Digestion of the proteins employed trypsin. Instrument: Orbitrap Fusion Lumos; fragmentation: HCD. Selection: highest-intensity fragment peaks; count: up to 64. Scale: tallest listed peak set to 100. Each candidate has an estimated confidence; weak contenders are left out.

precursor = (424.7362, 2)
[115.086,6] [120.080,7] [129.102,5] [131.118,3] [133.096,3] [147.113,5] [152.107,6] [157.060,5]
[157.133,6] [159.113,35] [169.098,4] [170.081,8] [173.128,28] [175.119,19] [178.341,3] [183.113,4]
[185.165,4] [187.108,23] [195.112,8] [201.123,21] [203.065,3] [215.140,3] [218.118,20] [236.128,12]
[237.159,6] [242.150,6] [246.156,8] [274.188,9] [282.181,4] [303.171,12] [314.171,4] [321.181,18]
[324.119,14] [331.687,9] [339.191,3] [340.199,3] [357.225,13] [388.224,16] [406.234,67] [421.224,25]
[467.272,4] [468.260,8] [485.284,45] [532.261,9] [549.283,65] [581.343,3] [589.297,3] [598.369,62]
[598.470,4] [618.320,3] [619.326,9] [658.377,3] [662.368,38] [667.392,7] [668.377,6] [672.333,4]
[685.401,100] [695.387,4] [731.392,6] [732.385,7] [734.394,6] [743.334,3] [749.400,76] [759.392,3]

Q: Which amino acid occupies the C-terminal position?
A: The residue is arginine (R).

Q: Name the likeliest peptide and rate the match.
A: VSLQM[Oxidation]VR
Match confidence: 99%

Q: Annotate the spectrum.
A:
- a2, 159.11
- b2-H2O, 169.10
- y1, 175.12
- b2, 187.11
- y2, 274.19
- b3-H2O, 282.18
- y5++, 331.69
- y3-CH4SO, 357.23
- y3, 421.22
- y4-CH4SO, 485.28
- y4-NH3, 532.26
- y4, 549.28
- y5-CH4SO, 598.37
- y5, 662.37
- y6-CH4SO, 685.40
- y6-H2O, 731.39
- y6, 749.40